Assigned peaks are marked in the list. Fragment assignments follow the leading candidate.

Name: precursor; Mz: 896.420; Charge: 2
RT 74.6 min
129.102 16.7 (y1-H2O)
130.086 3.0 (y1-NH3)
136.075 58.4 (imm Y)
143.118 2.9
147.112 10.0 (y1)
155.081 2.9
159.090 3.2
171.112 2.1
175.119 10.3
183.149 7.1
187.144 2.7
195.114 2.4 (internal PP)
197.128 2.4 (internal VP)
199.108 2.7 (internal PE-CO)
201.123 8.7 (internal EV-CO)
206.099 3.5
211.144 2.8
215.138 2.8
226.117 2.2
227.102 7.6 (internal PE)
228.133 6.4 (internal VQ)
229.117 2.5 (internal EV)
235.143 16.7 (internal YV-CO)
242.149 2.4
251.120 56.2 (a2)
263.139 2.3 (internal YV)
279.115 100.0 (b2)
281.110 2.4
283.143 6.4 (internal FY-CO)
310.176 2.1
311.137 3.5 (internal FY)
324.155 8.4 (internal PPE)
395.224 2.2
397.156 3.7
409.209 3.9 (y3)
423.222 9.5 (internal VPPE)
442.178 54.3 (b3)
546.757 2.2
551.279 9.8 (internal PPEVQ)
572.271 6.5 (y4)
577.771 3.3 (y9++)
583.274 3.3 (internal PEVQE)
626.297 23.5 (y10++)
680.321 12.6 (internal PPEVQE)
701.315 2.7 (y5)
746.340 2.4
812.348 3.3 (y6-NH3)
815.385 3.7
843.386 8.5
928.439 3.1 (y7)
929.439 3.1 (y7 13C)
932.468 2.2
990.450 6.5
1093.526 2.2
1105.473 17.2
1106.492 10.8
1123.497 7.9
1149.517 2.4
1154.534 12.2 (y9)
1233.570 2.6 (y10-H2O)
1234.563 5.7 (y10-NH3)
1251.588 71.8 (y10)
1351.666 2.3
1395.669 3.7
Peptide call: MFYVPPEVQEYFDK
Match confidence: 99%
Could also be: none
Chemical formula: C86H118N16O24S; Calculated mass: 1790.8226 Da; Matched intensity: 81%; Cleavages seen: 9 of 13; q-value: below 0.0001; Protein's organism: Phaeodactylum tricornutum; Measured neutral mass: 1790.825 Da; Residues whose order the peaks leave open: M1-F2, P6-E7, V8-Q9, F12-D13

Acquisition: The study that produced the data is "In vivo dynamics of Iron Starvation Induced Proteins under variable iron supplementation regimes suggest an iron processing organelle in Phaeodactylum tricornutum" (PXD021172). Organism of origin: Phaeodactylum tricornutum. Sample conditions: material: cells. Protease used: trypsin. The mass spectrometer was Q Exactive Plus.